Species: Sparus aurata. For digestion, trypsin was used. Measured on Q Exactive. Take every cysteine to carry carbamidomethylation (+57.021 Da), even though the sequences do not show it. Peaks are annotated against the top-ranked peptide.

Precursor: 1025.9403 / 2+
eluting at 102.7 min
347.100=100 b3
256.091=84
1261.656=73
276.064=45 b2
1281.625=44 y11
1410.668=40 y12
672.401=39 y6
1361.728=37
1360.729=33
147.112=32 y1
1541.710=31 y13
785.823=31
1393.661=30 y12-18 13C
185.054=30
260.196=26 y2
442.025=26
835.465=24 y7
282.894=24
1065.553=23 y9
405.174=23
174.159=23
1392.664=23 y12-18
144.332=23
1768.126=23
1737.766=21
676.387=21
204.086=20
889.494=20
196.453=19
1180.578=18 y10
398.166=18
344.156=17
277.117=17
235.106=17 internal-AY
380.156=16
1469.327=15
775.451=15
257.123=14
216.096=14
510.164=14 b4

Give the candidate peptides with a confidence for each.
DCAYMETDTEYGNLQLK
Est. probability: 0.99

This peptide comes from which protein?
protein-tyrosine-phosphatase (PTPN6, A0A671WLW3), residues 525 to 541.